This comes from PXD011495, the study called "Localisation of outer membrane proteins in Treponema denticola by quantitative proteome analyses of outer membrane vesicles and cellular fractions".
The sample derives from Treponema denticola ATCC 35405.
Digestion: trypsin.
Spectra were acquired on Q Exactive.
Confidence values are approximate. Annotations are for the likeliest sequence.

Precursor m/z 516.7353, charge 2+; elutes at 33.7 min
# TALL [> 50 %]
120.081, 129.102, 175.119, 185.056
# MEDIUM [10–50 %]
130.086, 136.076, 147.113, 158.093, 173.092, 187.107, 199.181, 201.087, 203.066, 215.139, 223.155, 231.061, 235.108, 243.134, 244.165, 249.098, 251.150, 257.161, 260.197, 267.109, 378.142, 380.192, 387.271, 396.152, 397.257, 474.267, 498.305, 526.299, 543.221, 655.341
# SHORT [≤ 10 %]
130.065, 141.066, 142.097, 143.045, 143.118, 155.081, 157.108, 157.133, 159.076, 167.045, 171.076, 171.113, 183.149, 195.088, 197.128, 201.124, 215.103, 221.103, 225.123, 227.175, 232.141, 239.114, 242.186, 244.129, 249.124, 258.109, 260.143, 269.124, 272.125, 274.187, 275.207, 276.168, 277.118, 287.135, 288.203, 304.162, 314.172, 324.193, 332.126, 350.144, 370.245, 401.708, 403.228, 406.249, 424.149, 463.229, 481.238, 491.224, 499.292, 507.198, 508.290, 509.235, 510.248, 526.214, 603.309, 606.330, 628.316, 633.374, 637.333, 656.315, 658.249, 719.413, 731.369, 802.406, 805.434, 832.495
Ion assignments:
Imm-F: 120.08
y1-H2O: 129.10
y1: 147.11
internal-EEH: 396.15
y1-NH3: 130.09
a2: 203.07
y5: 655.34
b2: 231.06
y2: 260.20
internal-EEH-H2O: 378.14
internal-FEEH: 543.22
y3: 397.26
y4: 526.30
internal-EHI: 380.19
internal-EEHI: 509.24
y6: 802.41
y5-H2O: 637.33
y4-H2O: 508.29
y6²⁺: 401.71
y2-H2O: 242.19
What it could be: {"DDFEEHIK": "99%"}
Mods: none | Calculated monoisotopic mass: 1031.4560 Da | Precursor error: +0.1 ppm | Explained intensity: 40% | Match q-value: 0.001 | Protein: Pyridine nucleotide-disulphide oxidoreductase family protein (TDE_1594, Q73MB5) | Protein positions: 117-124 | Taxon: Treponema denticola | Measured neutral mass: 1031.456 Da | Stretches of unproven order: none
Likely interfering peptide: AEIIAEMKK, 2+, precursor 516.79. Ions: b2 201.09, y2 275.21, b3 314.17, y3 406.25, y5 606.33, y6 719.41, y7 832.50